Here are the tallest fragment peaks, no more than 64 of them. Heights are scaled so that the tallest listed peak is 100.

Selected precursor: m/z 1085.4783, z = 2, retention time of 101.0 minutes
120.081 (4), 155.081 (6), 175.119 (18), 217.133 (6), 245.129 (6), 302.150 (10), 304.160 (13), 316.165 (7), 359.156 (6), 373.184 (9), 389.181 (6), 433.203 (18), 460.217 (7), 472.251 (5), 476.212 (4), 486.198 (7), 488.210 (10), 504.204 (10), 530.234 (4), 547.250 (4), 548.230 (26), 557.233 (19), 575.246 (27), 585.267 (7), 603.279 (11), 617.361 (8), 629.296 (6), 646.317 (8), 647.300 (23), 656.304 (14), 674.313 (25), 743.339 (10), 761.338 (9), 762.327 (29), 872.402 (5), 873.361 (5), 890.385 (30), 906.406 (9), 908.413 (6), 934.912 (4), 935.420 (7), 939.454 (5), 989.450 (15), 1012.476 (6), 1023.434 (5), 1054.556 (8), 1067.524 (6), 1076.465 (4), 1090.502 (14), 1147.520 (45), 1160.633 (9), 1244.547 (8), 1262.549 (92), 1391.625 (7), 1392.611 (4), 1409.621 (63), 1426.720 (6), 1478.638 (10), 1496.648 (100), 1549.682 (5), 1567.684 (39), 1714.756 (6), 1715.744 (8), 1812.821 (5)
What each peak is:
* 120.081 = immonium F
* 155.081 = int(GP)
* 175.119 = y1
* 217.133 = int(PF-CO)
* 245.129 = int(PF)
* 302.150 = int(GPF)
* 304.160 = y2
* 316.165 = int(PFA)
* 359.156 = b4
* 373.184 = int(GPFA)
* 433.203 = y3
* 548.230 = y4
* 585.267 = b6-H2O
* 603.279 = b6
* 629.296 = y5-H2O
* 646.317 = a7
* 647.300 = y5
* 656.304 = b7-H2O
* 674.313 = b7
* 743.339 = b8-H2O
* 761.338 = b8
* 762.327 = y6
* 873.361 = y7-NH3
* 890.385 = y7
* 906.406 = y16++
* 908.413 = b9
* 934.912 = y17++
* 935.420 = y17++ iso1
* 989.450 = y8
* 1023.434 = b10
* 1076.465 = precursor-H2O++
* 1090.502 = y9
* 1147.520 = y10
* 1244.547 = y11-H2O
* 1262.549 = y11
* 1391.625 = b14-NH3
* 1409.621 = y12
* 1478.638 = y13-H2O
* 1496.648 = y13
* 1549.682 = y14-H2O
* 1567.684 = y14
* 1714.756 = y15
Proposed peptide: VSDGPFASFN(deam)GTVQDVDEER, 99%
Modified residues: deamidation on N10
Monoisotopic mass: 2168.9498 Da
Precursor error: -3.6 ppm
Cleavages seen: 17 of 19
Observed mass: 2168.942 Da
Stretches of unproven order: V1-D3

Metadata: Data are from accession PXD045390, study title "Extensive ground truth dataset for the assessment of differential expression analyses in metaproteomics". Digestion of the proteins employed trypsin. The mass spectrometer used was Orbitrap Exploris 480, with HCD as the fragmentation method.